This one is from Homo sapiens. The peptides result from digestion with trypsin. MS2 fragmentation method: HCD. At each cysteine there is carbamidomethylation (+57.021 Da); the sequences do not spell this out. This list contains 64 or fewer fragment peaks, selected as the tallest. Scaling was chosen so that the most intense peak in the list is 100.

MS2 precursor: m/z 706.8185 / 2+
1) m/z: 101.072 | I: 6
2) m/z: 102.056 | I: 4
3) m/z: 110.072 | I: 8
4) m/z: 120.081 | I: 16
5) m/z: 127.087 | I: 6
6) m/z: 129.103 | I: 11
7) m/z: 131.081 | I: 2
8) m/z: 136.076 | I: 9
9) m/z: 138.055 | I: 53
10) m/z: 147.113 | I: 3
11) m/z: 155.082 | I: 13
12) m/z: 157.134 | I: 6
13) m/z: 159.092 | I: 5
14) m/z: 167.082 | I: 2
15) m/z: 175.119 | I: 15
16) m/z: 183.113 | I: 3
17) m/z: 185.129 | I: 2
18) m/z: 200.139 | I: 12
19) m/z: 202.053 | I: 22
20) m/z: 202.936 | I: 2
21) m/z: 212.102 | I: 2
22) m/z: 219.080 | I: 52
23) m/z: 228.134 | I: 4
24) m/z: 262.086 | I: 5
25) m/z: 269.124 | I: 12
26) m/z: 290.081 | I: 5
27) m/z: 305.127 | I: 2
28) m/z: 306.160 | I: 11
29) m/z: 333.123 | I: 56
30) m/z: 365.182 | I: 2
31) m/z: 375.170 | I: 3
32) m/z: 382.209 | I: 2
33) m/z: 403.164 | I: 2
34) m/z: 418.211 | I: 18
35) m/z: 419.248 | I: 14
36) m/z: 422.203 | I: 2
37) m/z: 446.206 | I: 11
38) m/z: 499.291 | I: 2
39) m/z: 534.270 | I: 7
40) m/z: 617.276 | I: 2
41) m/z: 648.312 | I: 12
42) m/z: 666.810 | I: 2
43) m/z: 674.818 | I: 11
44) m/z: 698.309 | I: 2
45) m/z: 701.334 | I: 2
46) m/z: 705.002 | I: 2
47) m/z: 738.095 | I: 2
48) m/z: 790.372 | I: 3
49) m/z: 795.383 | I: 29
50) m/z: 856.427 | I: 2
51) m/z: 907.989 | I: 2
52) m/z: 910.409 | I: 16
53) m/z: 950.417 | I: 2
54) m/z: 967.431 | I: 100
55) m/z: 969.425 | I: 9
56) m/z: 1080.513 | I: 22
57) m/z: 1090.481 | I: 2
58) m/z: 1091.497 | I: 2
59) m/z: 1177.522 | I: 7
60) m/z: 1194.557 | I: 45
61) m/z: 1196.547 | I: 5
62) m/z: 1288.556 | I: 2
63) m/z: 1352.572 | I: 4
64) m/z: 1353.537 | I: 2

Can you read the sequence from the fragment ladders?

The precursor has m/z 706.8185 and charge 2+, which gives a neutral mass of 1411.622 Da.

y series read C-terminus first; origin at water plus a proton (19.018):
y1 175.119: +156.101 = R
y2 306.160: +131.041 = M
y3 419.248: +113.088 = L/I
y4 534.270: +115.022 = D
y5 648.312: +114.042 = N
y6 795.383: +147.071 = F
y7 910.409: +115.026 = D
y8 967.431: +57.022 = G
y9 1080.513: +113.082 = L/I
y10 1194.557: +114.044 = N
From the end of the y ladder to the whole peptide (MH+): 218.07 = a gap that may be A + M(+15.99), or M + S (this step gives no order)

With a proton (1.007) as the starting point, the b ladder from the N-terminus reads:
b2 219.080: +218.073 = a gap that may be A + M(+15.99), or M + S (this step gives no order)
b3 333.123: +114.043 = N
b4 446.206: +113.083 = L/I

What the steps support is <218.073>NLGDFNDLMR; they leave the rest open. L is written for L/I.

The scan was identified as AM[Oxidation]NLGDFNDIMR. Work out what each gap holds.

AM[Oxidation] weighs 218.073, for the gap of 218.073.
Calculated mass 1411.622 Da; observed 1411.622 Da.

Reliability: near certain
Peak labels: 120.081 F immonium | 155.082 b2-CH4SO | 175.119 y1 | 200.139 int. NL-CO | 219.080 b2 | 228.134 int. NL | 262.086 int. M[Oxidation]N | 269.124 b3-CH4SO | 305.127 a3 | 306.160 y2 | 333.123 b3 | 375.170 int. M[Oxidation]NL | 382.209 b4-CH4SO | 418.211 a4 | 419.248 y3 | 446.206 b4 | 534.270 y4 | 648.312 y5 | 674.818 precursor-CH4SO++ | 698.309 precursor-NH3++ | 795.383 y6 | 910.409 y7 | 967.431 y8 | 1080.513 y9 | 1177.522 y10-NH3 | 1194.557 y10